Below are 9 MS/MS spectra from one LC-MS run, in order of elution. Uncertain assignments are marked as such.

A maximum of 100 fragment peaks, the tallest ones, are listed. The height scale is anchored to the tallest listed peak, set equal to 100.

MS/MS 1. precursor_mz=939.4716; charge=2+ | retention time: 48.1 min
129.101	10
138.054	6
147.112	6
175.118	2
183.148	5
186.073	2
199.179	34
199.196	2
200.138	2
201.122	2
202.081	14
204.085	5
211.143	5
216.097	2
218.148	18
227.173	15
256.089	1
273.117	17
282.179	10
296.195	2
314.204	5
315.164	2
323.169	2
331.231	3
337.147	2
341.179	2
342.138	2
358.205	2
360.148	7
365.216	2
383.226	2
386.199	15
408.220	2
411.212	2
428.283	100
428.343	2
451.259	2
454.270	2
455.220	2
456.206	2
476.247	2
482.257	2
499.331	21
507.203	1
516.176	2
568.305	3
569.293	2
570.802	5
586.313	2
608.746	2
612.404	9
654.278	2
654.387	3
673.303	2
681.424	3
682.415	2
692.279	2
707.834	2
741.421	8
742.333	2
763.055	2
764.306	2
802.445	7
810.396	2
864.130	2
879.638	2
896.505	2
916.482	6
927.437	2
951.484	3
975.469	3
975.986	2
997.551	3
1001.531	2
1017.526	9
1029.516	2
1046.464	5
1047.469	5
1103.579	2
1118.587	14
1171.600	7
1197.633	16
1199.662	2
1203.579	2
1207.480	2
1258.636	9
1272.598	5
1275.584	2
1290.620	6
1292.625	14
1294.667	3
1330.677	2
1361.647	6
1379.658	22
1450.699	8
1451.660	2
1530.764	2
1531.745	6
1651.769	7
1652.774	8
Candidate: no confident match

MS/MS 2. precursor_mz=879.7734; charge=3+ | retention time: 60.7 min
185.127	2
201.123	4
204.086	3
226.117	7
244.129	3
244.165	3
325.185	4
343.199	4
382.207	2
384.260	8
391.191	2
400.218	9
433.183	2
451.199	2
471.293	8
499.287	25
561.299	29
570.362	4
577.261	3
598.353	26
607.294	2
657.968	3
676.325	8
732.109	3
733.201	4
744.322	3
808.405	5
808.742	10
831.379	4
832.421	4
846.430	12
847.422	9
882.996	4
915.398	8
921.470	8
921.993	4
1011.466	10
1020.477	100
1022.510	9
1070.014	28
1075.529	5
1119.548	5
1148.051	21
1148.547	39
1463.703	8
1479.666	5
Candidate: VDKGVVPLAGTDGETTTQGLDGLSER plus a sodium ion in place of a proton (+21.982 Da), site not determined (confidence 0.40); else another sequence or form (confidence 0.60)
Explained peaks: y20(2+) = 1020.477, y23(2+) isotope = 1148.547, y5 = 561.299, y21(2+) = 1070.014, b6 = 598.353, b5 = 499.287, y23(2+) = 1148.051, y8 = 846.430, y20-H2O(2+) = 1011.466, y24(3+) isotope = 808.742, b4 = 400.218, y14 = 1463.703, internal KGVV = 384.260, a5 = 471.293, y18(2+) = 915.398, y6 = 676.325, y10 = 1075.529, y24(3+) = 808.405, y22(2+) = 1119.548, a6 = 570.362, b3 = 343.199, b17(2+) = 832.421, b3-H2O = 325.185, internal LS = 201.123, internal PLAGTD(na) = 577.261, y4-NH3(2+) = 244.129, b4-H2O = 382.207, y3 = 391.191, internal LA = 185.127

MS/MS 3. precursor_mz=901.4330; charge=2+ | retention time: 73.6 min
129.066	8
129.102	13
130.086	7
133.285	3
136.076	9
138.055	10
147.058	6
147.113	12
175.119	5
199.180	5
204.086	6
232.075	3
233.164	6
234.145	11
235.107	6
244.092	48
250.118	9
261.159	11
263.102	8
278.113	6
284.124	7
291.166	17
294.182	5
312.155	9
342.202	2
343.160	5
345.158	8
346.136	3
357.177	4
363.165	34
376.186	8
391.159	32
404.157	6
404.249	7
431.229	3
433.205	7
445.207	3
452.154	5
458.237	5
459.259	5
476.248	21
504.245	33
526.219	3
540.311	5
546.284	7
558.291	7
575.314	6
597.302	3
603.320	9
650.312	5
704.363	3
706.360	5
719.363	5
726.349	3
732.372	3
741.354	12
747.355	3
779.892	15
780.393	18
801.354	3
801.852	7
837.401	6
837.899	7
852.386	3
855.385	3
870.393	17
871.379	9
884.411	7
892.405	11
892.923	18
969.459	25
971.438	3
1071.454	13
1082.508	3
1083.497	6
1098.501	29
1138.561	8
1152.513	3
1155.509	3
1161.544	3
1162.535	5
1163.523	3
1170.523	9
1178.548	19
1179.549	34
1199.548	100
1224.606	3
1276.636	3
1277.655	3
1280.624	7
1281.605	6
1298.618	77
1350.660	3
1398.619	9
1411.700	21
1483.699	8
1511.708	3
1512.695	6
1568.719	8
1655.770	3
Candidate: GADFLVTEVENGGSLGSK with a sodium ion in place of a proton (+21.982 Da) (unlocalised) (confidence 0.90)
Protein match: Pyruvate kinase PKM (PKM, P14618)
Species: Homo sapiens
Explained peaks: y12 = 1199.548, y13 = 1298.618, b3 = 244.092, a4 = 363.165, b5 = 504.245, b4 = 391.159, y11 = 1098.501, y14 = 1411.700, a5 = 476.248, y15(2+) isotope = 780.393, parent-NH3(2+) = 892.923, y3 = 291.166, y15(2+) = 779.892, y1-H2O = 129.102, y1 = 147.113, y2 = 234.145, internal FL = 261.159, b14 = 1398.619, b2 = 129.066, internal DFL = 376.186, internal DF = 263.102, b16 = 1568.719, a15 = 1483.699, y16(2+) isotope = 837.899, y4 = 404.249, y1-NH3 = 130.086, y16(2+) = 837.401, b10 = 1083.497, internal DF-CO = 235.107, y13-NH3 = 1281.605, internal FL-CO = 233.164, y14(2+) = 706.360, internal VEN = 343.160, y8 = 719.363, b8 = 855.385, b15 = 1511.708, b7 = 704.363

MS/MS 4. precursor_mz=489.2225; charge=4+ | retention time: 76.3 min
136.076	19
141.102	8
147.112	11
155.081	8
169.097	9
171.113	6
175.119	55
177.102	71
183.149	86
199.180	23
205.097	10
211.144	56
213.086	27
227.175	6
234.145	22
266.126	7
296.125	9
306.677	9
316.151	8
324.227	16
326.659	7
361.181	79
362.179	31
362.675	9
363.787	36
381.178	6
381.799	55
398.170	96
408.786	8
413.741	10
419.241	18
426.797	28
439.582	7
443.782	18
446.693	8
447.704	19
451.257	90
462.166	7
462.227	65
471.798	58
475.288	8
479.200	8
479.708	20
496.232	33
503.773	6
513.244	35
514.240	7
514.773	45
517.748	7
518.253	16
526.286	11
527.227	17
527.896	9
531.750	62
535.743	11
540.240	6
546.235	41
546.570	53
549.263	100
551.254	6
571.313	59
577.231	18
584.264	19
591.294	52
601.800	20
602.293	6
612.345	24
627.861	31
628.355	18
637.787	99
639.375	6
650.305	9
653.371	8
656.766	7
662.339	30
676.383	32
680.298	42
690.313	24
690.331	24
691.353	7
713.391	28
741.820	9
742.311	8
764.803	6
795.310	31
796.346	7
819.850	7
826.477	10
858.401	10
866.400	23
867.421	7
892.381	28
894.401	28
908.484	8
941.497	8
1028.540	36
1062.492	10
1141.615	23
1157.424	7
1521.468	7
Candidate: GFIGPGIDVPAPDMSTGER with a calcium ion in place of two protons (+37.947 Da); the site is not settled (confidence 0.90)
Protein match: Glutamate dehydrogenase 1, mitochondrial (GLUD1, P00367)
Species: Homo sapiens
Explained peaks: y5 = 549.263, y7(2+) = 398.170, y3 = 361.181, a2 = 177.102, y4 = 462.227, y1 = 175.119, y6 = 680.298, y8 = 892.381, b9 = 894.401, y17-H2O(2+) = 866.400, b11 = 1062.492, b2 = 205.097, y14(2+) = 741.820, y8(2+) = 446.693, y5-H2O(2+) = 266.126, y12(2+) = 656.766, internal PAPD = 381.178

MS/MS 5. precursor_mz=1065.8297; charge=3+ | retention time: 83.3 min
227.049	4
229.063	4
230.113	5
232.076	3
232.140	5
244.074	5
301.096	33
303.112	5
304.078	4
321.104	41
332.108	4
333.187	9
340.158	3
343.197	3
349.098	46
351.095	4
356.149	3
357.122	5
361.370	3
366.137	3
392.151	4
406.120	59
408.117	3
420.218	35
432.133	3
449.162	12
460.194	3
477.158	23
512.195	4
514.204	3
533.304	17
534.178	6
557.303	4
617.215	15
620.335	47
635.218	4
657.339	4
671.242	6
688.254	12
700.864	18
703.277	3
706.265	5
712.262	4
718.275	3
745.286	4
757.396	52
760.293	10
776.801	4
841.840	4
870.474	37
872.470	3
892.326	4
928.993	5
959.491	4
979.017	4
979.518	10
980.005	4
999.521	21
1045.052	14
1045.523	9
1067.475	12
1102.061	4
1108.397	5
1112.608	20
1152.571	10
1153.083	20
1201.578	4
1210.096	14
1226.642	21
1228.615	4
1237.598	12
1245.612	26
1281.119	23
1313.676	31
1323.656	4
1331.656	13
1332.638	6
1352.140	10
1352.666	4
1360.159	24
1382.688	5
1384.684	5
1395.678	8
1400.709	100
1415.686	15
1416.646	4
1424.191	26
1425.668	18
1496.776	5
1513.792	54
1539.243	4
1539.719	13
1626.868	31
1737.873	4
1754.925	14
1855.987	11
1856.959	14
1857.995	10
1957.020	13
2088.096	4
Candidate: C(pam)C(pam)GAGTAADTDMTTQLISSNLELHSLSTGR (confidence 0.99)
Formula: C128H215N39O50S3
Theoretical neutral mass: 3194.4642 Da
Protein match: Proteasome subunit beta type-7 (PSMB7, Q99436)
Species: Homo sapiens
Residues whose order the peaks leave open: G29-R30
Explained peaks: y13 = 1400.709, b3 = 406.120, y14 = 1513.792, y7 = 757.396, y6 = 620.335, b2 = 349.098, a2 = 321.104, y8 = 870.474, y4 = 420.218, y12 = 1313.676, y15 = 1626.868, y28(2+) = 1424.191, y23(2+) = 1245.612, y26(2+) = 1360.159, b4 = 477.158, y24(2+) = 1281.119, y9 = 999.521, y11 = 1226.642, y10 = 1112.608, y13(2+) = 700.864, y5 = 533.304, y28-NH3(2+) = 1415.686, b6-H2O = 617.215, y22(2+) = 1210.096, y16 = 1754.925, y18 = 1957.020, y25(2+) = 1331.656, a4 = 449.162, b7-H2O = 688.254, y17 = 1855.987, y21(2+) = 1152.571, y3 = 333.187, y27(2+) = 1395.678, b5 = 534.178, y14-NH3 = 1496.776, internal TQ = 230.113, y13-H2O = 1382.688, internal C(pam)GA = 303.112, b7 = 706.265, y2 = 232.140, b11 = 1108.397, y19 = 2088.096, y22-NH3(2+) = 1201.578, internal DTD = 332.108, b9 = 892.326, y12(2+) = 657.339, y20(2+) = 1102.061, b6 = 635.218, y18(2+) = 979.017, internal TQL = 343.197, internal C(pam)G = 232.076

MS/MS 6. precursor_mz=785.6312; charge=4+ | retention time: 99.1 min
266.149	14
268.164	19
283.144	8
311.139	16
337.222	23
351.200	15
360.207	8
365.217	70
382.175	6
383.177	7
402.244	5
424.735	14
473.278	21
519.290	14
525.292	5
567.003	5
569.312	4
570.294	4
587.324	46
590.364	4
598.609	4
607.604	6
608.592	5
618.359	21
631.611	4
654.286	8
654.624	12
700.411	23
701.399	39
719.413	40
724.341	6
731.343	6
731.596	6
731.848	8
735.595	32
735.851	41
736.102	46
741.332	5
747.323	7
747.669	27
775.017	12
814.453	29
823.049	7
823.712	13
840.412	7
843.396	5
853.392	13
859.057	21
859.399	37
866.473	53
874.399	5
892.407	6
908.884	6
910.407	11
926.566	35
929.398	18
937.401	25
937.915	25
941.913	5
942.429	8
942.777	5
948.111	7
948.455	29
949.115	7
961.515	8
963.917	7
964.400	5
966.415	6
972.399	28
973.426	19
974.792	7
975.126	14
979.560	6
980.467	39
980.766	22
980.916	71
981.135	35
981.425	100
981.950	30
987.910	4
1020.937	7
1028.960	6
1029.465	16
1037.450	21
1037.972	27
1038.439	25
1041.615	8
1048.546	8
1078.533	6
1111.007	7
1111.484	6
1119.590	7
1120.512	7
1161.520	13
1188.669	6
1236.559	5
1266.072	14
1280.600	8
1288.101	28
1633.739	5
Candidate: TVPPAVPGVTFLSGGQSEEEASFNLNAINR with a calcium ion in place of two protons (+37.947 Da) (unlocalised) (confidence 0.90)
Protein match: Fructose-bisphosphate aldolase C (ALDOC, P09972)
Species: Homo sapiens
Explained peaks: y18(2+) isotope = 981.425, y18(2+) = 980.916, internal VPPA = 365.217, y5 = 587.324, y28(4+) 2nd isotope = 736.102, y28(4+) isotope = 735.851, b8 = 719.413, b8-H2O = 701.399, y28(4+) = 735.595, y7 = 814.453, y18-NH3(2+) = 972.399, y24(2+) = 1288.101, y17(2+) = 937.401, y6 = 700.411, y4 = 473.278, y19(2+) = 1037.450, internal PAV = 268.164, internal PPAVPG = 519.290, internal PPA = 266.149, y21(2+) = 1161.520, y8 = 961.515, y9 = 1048.546, y10 = 1119.590, y20(2+) = 1111.007, y19-NH3(2+) = 1028.960, y16(2+) = 908.884, y3 = 402.244, y5-NH3 = 570.294

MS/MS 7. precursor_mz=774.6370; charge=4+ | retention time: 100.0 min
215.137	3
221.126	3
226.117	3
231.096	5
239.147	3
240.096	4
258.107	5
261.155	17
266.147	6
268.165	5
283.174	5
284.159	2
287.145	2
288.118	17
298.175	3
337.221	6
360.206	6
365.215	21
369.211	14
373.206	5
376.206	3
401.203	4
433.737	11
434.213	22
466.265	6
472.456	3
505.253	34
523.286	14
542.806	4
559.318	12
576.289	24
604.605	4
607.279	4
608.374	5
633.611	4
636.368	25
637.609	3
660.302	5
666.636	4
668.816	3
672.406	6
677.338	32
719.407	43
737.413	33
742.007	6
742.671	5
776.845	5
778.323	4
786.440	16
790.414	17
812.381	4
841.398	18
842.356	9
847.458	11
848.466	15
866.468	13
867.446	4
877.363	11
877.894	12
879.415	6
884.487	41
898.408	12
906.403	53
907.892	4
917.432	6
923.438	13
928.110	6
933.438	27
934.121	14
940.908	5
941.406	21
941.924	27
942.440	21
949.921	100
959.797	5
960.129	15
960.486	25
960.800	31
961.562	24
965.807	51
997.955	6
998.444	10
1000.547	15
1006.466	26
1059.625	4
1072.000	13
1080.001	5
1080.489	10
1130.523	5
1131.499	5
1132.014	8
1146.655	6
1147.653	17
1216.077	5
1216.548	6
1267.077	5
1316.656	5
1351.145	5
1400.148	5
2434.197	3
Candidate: TVPPAVTGITFLSGGQSEEEASINLNAINK with a calcium ion in place of two protons (+37.947 Da); the site is not settled (confidence 0.40); else another sequence or form (confidence 0.60)
Explained peaks: y18(2+) = 949.921, y17(2+) = 906.403, y19(2+) = 1006.466, y18-NH3(2+) = 941.406, internal VPPA = 365.215, y2 = 261.155, internal EAS = 288.118, y7 = 786.440, internal PPAVTG = 523.286, internal PAVT = 369.211, y5 = 559.318, y16(2+) = 877.894, internal PPA = 266.147, y19-NH3(2+) = 997.955, b5 = 466.265, y6 = 672.406, y21(2+) = 1130.523, y14-NH3(2+) = 776.845, internal PAV = 268.165, y18-H2O(2+) = 940.908, y20(2+) = 1080.001, y26(2+) = 1351.145, internal TGIT = 373.206, internal EASI = 401.203, b3 = 298.175

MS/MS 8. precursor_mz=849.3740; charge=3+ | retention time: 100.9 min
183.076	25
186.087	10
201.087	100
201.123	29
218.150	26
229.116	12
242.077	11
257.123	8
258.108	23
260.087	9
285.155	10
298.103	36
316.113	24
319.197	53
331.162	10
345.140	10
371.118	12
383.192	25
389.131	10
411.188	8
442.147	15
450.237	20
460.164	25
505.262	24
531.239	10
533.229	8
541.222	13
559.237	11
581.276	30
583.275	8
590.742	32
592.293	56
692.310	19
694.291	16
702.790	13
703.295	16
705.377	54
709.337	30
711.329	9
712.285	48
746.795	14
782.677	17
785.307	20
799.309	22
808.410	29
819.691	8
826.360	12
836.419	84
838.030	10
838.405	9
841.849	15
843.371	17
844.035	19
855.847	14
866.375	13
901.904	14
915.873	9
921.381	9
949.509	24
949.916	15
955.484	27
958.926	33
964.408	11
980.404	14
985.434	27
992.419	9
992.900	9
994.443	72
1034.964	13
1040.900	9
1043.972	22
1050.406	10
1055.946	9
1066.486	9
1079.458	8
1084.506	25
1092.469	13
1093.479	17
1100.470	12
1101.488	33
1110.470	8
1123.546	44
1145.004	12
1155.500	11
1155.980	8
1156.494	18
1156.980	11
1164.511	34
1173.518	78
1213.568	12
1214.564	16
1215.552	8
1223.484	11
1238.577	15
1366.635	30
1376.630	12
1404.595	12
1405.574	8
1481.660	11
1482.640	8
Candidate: AEGSDVANAVLDGADC(pam)IMLSGETAK with a calcium ion in place of two protons (+37.947 Da) (unlocalised) (confidence 0.90)
Protein match: Pyruvate kinase PKM (PKM, P14618)
Species: Homo sapiens
Explained peaks: b2 = 201.087, y8 = 836.419, y23(2+) = 1173.518, y19(2+) = 994.443, y6 = 592.293, y7 = 705.377, y3 = 319.197, y10 = 1123.546, y23-H2O(2+) = 1164.511, y21(2+) = 1101.488, y18(2+) = 958.926, y13 = 1366.635, y2-NH3 = 201.123, y19-H2O(2+) = 985.434, y2 = 218.150, b5 = 460.164, b2-H2O = 183.076, y5 = 505.262, y9 = 949.509, b3 = 258.108, y20(2+) = 1043.972, parent-H2O(3+) = 843.371, y23(3+) = 782.677, y18-H2O(2+) = 949.916, y11 = 1238.577, y17(2+) = 901.904, y20-H2O(2+) = 1034.964, b6-H2O = 541.222, y16(2+) = 866.375, y22(2+) = 1145.004, internal GSD-H2O = 242.077, b6 = 559.237, b4 = 345.140, internal VAN = 285.155, a6 = 531.239, internal AN = 186.087, internal EGSD = 389.131, internal GSD = 260.087, internal ANA = 257.123

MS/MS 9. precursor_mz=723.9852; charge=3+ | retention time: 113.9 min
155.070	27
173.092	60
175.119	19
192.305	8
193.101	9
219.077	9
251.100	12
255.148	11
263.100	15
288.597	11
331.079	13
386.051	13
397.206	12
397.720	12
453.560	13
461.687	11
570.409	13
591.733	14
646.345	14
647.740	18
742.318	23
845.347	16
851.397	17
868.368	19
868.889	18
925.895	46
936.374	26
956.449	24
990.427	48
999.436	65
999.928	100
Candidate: TAFDEAIAELDTLSEESYK, carrying a calcium ion in place of two protons (+37.947 Da) at an undetermined site (confidence 0.40); else another sequence or form (confidence 0.60)
Explained peaks: y17(2+) = 999.436, b2 = 173.092, y17-H2O(2+) = 990.427, y16(2+) = 925.895, y8 = 956.449, y6 = 742.318, y15(2+) = 868.368, internal FD = 263.100, internal SY = 251.100, y3 = 397.206

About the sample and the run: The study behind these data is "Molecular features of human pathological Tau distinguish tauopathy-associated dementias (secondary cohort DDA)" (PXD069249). The specimen is from Homo sapiens. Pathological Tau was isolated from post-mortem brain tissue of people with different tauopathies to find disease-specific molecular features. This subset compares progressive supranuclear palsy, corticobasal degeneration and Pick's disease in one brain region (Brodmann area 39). Experimental condition: material: brain tissue, Brodmann area 39; extract: sarkosyl-insoluble fraction; clinical group: Pick's disease. The digesting enzyme was trypsin. How were the spectra acquired? On Q Exactive HF, using HCD.